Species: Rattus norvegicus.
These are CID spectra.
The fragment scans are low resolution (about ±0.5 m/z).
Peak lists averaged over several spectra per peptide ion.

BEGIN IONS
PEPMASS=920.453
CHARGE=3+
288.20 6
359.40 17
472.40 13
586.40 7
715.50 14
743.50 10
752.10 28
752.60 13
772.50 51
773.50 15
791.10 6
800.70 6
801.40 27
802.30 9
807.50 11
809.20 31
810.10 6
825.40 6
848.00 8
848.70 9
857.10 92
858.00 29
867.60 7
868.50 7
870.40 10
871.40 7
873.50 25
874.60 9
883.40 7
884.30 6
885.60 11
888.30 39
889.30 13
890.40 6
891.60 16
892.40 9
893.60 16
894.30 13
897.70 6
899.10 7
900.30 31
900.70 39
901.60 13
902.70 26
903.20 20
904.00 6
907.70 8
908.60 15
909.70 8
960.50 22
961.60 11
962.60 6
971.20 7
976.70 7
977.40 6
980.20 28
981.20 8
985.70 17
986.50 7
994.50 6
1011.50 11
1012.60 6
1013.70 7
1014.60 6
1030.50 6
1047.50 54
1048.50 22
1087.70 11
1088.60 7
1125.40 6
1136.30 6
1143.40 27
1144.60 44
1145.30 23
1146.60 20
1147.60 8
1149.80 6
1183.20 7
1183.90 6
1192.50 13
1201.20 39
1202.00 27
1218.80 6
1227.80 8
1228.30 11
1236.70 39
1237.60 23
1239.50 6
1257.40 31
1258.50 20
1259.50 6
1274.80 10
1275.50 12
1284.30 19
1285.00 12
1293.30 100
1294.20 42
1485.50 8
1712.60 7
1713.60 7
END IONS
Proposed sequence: IAQLC[+57.0215]SQSPSANPMQVSSTGNELAIR, probability 0.99
PTMs: carbamidomethylation on C5
Share of listed intensity explained: 62%
Cleavages seen: 15 of 25
Fragment assignments:
288.20 → y2
359.40 → y3
472.40 → y4
586.40 → b5
715.50 → y6
752.10 → y14++
772.50 → y7
773.50 → y7 M+1
801.40 → b7
802.30 → b7 M+1
807.50 → b15++
809.20 → y15++
848.00 → b16-H2O++
857.10 → b16++
870.40 → b8-H2O
873.50 → y8
874.60 → y8 M+1
888.30 → b8 or y17++
891.60 → b17-H2O++
900.70 → b17++
960.50 → y9
961.60 → y9 M+1
980.20 → y19++
985.70 → b19-H2O++ or b9
994.50 → b19++
1030.50 → y10-NH3
1047.50 → y10
1048.50 → y10 M+1
1087.70 → y21++
1143.40 → b11
1144.60 → b22++
1146.60 → y11
1147.60 → y11 M+1
1201.20 → b23++
1236.70 → b24++
1239.50 → b12-H2O
1257.40 → b12
1258.50 → b12 M+1
1274.80 → y12
1284.30 → b25-H2O++
1293.30 → b25++
1712.60 → b16
1713.60 → b16 M+1